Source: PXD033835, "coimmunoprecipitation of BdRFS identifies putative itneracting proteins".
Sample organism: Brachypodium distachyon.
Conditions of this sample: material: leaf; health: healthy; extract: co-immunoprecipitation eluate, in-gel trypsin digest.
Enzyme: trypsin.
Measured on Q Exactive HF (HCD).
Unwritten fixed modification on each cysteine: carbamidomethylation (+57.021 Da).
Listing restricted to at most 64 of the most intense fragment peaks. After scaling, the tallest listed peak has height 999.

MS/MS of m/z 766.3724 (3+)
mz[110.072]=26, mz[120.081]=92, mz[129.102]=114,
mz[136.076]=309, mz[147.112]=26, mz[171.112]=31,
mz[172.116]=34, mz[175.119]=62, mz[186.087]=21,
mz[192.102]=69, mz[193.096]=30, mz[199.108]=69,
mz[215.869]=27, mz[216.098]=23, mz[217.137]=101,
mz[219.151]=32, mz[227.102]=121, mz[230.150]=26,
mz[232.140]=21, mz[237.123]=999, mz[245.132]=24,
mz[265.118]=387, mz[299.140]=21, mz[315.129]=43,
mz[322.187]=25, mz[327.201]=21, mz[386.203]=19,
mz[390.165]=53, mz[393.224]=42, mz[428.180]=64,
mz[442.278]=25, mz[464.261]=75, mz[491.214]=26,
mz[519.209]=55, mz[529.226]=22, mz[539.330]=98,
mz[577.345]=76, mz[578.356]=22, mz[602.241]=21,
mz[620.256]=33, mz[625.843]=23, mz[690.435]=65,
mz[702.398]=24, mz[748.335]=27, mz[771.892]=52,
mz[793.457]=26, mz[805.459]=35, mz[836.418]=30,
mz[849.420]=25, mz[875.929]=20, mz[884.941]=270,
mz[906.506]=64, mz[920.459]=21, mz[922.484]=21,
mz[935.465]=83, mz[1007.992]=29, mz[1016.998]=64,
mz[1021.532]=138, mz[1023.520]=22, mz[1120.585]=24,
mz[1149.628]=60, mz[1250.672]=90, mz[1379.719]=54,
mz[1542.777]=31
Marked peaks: y1 +R (175.119), y2 +F (322.187), y3 +A (393.224), y4 +A (464.261), y5 +L (577.345), y6 +I (690.435), y7 +D (805.459), y8 +T (906.506), y9 +D (1021.532), y10 +K (1149.628), y11 +T (1250.672), y11^2 (625.843), y12 +E (1379.719), y13 +Y (1542.777), y13^2 (771.892), y14^2 +E (836.418), y15^2 +P (884.941), y16^2 +T (935.465), y17^2 +Y (1016.998), b2 +TY (265.118), b3 +Y (428.180), b4 +T (529.226), y15-H2O^2 (875.929), y17-H2O^2 (1007.992), a2 (237.123), internal TP-CO (171.112), internal TP (199.108), internal PE (227.102), internal TK (230.150), internal PEY (390.165), internal YTPE (491.214), internal PEYE (519.209), internal PEYET (620.256), imm F (120.081), imm Y (136.076)
Leading candidate: TYYTPEYETKDTDILAAFR
Assignment confidence: almost certain
Mods: none | Molecular formula: C105H153N23O35 | Calculated monoisotopic mass: 2296.0899 Da | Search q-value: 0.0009 | Order not fixed by the main ion series: T1-Y2